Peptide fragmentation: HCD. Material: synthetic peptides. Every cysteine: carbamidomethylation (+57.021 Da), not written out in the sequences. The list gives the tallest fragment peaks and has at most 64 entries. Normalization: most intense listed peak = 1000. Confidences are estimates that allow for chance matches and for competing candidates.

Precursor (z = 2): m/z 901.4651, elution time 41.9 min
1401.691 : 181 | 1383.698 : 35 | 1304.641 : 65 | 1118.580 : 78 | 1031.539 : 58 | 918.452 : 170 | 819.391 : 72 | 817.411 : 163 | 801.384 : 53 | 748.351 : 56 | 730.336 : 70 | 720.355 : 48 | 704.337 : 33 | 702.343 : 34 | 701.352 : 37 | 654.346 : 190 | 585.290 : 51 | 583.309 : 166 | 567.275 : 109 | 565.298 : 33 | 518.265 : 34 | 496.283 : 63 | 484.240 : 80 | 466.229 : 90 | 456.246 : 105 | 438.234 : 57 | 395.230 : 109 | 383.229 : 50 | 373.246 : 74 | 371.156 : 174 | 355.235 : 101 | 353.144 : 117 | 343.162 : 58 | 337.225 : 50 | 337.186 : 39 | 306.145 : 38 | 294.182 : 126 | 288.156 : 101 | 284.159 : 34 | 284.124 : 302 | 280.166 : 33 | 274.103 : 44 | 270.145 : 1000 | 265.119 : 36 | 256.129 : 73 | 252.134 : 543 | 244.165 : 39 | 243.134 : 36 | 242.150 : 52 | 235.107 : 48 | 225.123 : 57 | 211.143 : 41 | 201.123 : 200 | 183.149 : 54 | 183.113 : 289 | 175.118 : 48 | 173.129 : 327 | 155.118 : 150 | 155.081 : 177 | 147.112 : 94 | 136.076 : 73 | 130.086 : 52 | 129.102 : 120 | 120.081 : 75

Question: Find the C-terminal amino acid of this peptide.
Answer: Lysine, symbol K.

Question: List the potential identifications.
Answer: LSSIPGESLTYASTTFK, probability 0.99

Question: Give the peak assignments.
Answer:
y1 +K	147.112
y2 +F	294.182
y3 +T	395.230
y5 +ST	583.309
y6 +A	654.346
y7 +Y	817.411
y8 +T	918.452
y9 +L	1031.539
y10 +S	1118.580
y12 +GE	1304.641
y13 +P	1401.691
y13++	701.352
b2 +LS	201.123
b3 +S	288.156
y1-H2O	129.102
y1-NH3	130.086
y5-H2O	565.298
b2-H2O	183.113
b3-H2O	270.145
b4-H2O	383.229
a2	173.129
internal PG	155.081
internal IP-CO	183.149
internal IP	211.143
internal YA	235.107
internal TY	265.119
internal GES	274.103
internal PGE	284.124
internal PGES	371.156
internal PGESL	484.240
internal PGESLT	585.290
F immonium	120.081
Y immonium	136.076

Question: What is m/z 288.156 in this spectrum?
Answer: The annotation at m/z 288.156 is b3, which stands for the first 3 residues (LSS), charge 1+.

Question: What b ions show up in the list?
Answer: b2 and b3.